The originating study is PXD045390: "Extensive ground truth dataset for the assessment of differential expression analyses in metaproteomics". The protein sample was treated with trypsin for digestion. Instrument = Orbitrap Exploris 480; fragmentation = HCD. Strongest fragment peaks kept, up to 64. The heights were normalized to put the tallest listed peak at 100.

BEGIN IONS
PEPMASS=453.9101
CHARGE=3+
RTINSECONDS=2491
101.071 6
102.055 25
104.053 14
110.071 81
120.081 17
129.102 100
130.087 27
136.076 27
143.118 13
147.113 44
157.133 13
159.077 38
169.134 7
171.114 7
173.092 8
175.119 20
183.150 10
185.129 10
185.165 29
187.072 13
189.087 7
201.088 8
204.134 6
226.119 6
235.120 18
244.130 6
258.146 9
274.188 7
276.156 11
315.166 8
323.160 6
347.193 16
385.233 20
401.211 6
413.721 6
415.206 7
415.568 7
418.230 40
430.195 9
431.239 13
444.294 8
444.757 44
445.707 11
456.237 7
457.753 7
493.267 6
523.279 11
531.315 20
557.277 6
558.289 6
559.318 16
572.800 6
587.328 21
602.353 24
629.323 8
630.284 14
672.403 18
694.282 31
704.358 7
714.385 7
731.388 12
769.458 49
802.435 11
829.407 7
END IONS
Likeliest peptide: DAKDKAEALAAEK
Conf.: 99%
Formula: C57H98N16O22
Calculated mass: 1358.7042 Da
Cleavages seen: 12 of 12
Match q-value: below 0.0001
Residues the ladder does not order: none
Ions assigned: E immonium = 102.055, y1-H2O+ = 129.102, y1-NH3+ = 130.087, y1+ = 147.113, a2+ = 159.077, b2+ = 187.072, y2-H2O+ = 258.146, y2+ = 276.156, b3+ = 315.166, y3+ = 347.193, b8++ = 415.206, y12+++ = 415.568, y4+ = 418.230, b4+ = 430.195, y10++ = 523.279, y5+ = 531.315, b5+ = 558.289, y11++ = 587.328, y6+ = 602.353, b6+ = 629.323, y7+ = 731.388, y8+ = 802.435, b8+ = 829.407